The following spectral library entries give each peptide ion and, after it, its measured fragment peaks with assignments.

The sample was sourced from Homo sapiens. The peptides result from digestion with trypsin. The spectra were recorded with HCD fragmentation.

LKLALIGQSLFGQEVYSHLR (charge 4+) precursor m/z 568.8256
101.0714=18.6 [imm Q] 110.0717=15.9 [imm H] 120.0810=100.0 [imm F] 129.0659=13.8 129.1023=70.9 130.0654=6.6
130.0861=6.7 136.0757=24.3 [imm Y] 143.1178=24.6 [internal IG-CO] 147.1129=10.4 157.1336=9.5 [internal LA-CO] 169.0605=17.4
171.1133=11.5 [internal IG] 173.1283=34.1 [internal SL-CO] 175.1188=33.5 [y1] 183.1127=6.0 [internal SL-H2O] 185.1289=13.9 [internal LA] 185.1644=5.7
186.0875=29.3 [internal GQ] 187.1439=5.8 197.1655=9.4 199.1808=12.5 [internal LI-CO] 201.1232=16.8 [internal SL] 205.0969=10.1 [internal FG]
227.1752=8.2 [internal LI] 233.1646=12.3 238.0821=6.7 242.1859=10.8 [b2] 255.1089=8.4 [internal GQS-H2O] 270.1802=6.0
273.1187=6.8 [internal GQS] 286.1386=8.6 288.2018=15.1 [y2] 298.2117=18.4 [internal LAL] 315.1310=14.4 [internal GQE] 333.1544=11.5 [internal FGQ]
338.1810=6.9 [y5++] 341.2184=10.1 355.2702=7.5 [b3] 388.1599=6.2 [internal YSH] 411.2950=6.3 [internal LALI] 425.2628=13.9 [y3]
426.3115=11.5 [b4] 454.3041=10.4 462.2009=5.8 [internal FGQE] 507.2592=11.8 [y8-H2O++] 511.3965=6.5 [a5] 512.2943=42.9 [y4]
539.3910=25.1 [b5] 544.7764=13.2 [y9++] 596.4117=6.1 609.8031=6.3 [y10-NH3++] 618.3044=15.9 [y10++] 652.4711=12.0 [b6]
675.3562=84.1 [y5] 712.3651=8.5 774.4247=45.3 [y6] 806.4812=5.8 903.4667=46.3 [y7] 905.4575=6.1
978.5547=8.6 1031.5206=9.1 [y8] 1088.5479=30.8 [y9] 1235.6188=12.8 [y10]
Confidence: 99%

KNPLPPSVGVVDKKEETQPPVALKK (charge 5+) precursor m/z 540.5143
187.1070=7.4 [internal SV] 195.0755=5.6 195.1114=6.5 [internal PP] 197.1275=5.8 [internal PV] 209.0907=5.5 211.1432=9.5 [internal PL]
212.1024=11.6 [internal NP] 213.1458=20.9 226.1170=15.8 [b2-NH3] 227.1994=89.3 242.1850=7.7 [internal LK] 243.1447=17.3 [b2]
244.1273=10.4 [internal DK] 256.1644=7.8 [internal VGV] 264.1331=9.3 [internal PPS-H2O] 266.1486=7.2 268.1647=10.2 [internal PVA] 275.2062=15.2 [y2]
275.6705=8.1 [b5++] 282.1449=7.8 [internal PPS] 294.1793=6.6 [internal PPV] 301.0589=11.5 302.0583=6.6 308.1590=6.4
323.1698=23.6 [b3-NH3] 325.1852=18.3 [internal NPL] 340.1964=25.1 [b3] 341.1825=6.2 [internal PSVG] 365.2176=15.2 [internal PPVA] 376.7531=34.3 [y7++]
381.2495=6.3 [internal PVAL] 388.2907=6.2 [y3] 408.2587=12.8 419.2276=5.9 425.2859=9.4 [a4] 436.2538=37.5 [b4-NH3]
440.2488=5.5 [internal PSVGV] 453.2798=100.0 [b4] 459.3269=20.9 [y4] 478.3026=13.4 [internal PPVAL] 519.6172=15.8 533.3026=5.8 [b5-NH3]
537.3022=8.0 [internal PPSVGV] 550.3321=23.3 [b5] 558.3954=9.3 [y5] 606.3978=21.1 [internal PPVALK] 624.4132=7.1 655.4468=39.5 [y6]
681.3453=5.9 716.4055=17.9 [b7-H2O] 734.4045=13.3 744.3883=6.2 747.8961=7.0 748.4206=6.4
751.3945=6.0 752.5000=87.3 [y7] 855.4863=9.1 [y15++] 859.4088=9.6 863.5344=5.7 [y8-NH3] 933.5380=7.5 [y17++]
941.4599=5.6 958.4805=9.4 1114.5674=8.5 1239.6871=6.6 [y11]
Confidence: 99%

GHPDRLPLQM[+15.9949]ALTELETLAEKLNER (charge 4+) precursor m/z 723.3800
101.0713=8.5 [imm Q] 102.0554=8.5 [imm E] 110.0716=30.8 [imm H] 120.0810=39.3 122.0714=27.4 129.1023=38.8
130.0652=6.2 130.0864=5.7 136.0757=37.7 147.1127=6.6 150.0663=18.7 159.0917=9.7
167.0810=6.2 167.0929=45.4 [a2] 169.1331=8.6 173.1284=7.7 175.1190=22.4 [y1] 178.0610=55.3
183.1489=7.6 185.0921=8.4 [internal PD-CO] 185.1644=5.9 187.1440=7.8 [internal LT-CO] 195.0878=100.0 [b2] 197.1284=11.2 [internal LT-H2O]
201.1234=9.4 213.0869=8.0 [internal PD] 215.1389=13.6 [internal LT] 231.0959=7.1 [internal TE] 240.1331=5.9 [internal EK-H2O] 243.1339=9.6 [internal EL]
258.1432=7.0 [internal EK] 296.1970=6.5 326.1708=7.1 [internal LTE-H2O] 344.1807=6.3 [internal LTE] 369.1817=5.8 418.2042=9.1 [y3]
482.2711=6.5 [internal PDRL] 484.2567=8.7 519.7736=8.9 531.2880=18.0 [y4] 581.2960=5.8 [b10++] 616.8158=9.7 [b11++]
617.8307=7.5 659.3809=23.3 [y5] 691.3539=6.3 692.4118=9.5 [internal PDRLPL] 740.3818=6.5 779.3974=5.6 [b14-H2O++]
788.4199=27.8 [y6] 788.8990=6.0 820.4657=11.0 841.4301=11.4 859.4616=48.2 [y7] 878.1434=6.4
967.5077=6.2 972.5534=16.8 [y8] 974.5430=6.8 1037.5348=6.9 1038.5353=9.9 1073.5962=19.6 [y9]
1074.5825=13.4 1151.6101=6.8 1202.6426=13.8 [y10] 1203.6228=7.0
Confidence: 99%

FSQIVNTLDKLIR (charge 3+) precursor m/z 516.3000
101.0713=10.1 [imm Q] 102.0554=4.8 103.0548=5.6 105.0663=4.6 110.0717=17.0 116.0709=3.2
120.0811=100.0 [imm F] 129.0661=4.7 129.1025=17.9 130.0652=3.1 130.0866=4.0 136.0758=11.9
141.1023=1.9 143.1177=1.7 147.1129=3.9 157.1339=1.9 158.0923=1.8 [y1-NH3] 159.0916=6.7
162.0912=8.2 169.0975=4.7 169.1335=3.3 170.0600=1.6 175.1192=19.0 [y1] 181.0605=4.4
183.1497=1.7 185.1648=7.2 [internal IV-CO] 187.1442=4.7 [internal TL-CO] 196.1452=5.5 197.1288=7.4 [internal TL-H2O] 199.1801=4.5
201.1239=3.6 207.1125=12.4 [a2] 213.1598=3.5 [internal IV] 214.1191=1.9 [internal VN] 214.1544=6.4 [internal QI-CO] 215.1396=3.3 [internal TL]
216.0980=20.9 [internal SQ] 224.1387=1.7 233.1648=3.0 235.1076=1.6 [b2] 240.1337=2.8 242.1497=5.7 [internal QI]
245.1290=1.6 288.2028=3.3 [y2] 329.1826=5.1 [internal SQI] 345.1537=3.3 [b3-H2O] 401.2874=4.7 [y3] 429.7737=3.2 [y7++]
478.2842=1.9 [y8-NH3++] 486.7960=3.6 [y8++] 529.3824=17.3 [y4] 536.3288=5.1 [y9++] 582.3698=3.8 644.4095=10.4 [y5]
648.3910=1.8 [y11-NH3++] 660.3810=3.4 734.4635=1.7 757.4940=8.2 [y6] 789.4413=3.4 858.5415=7.0 [y7]
955.5657=6.6 [y8-NH3] 972.5810=17.6 [y8] 1054.6436=1.8 1071.6586=9.2 [y9]
Confidence: 90%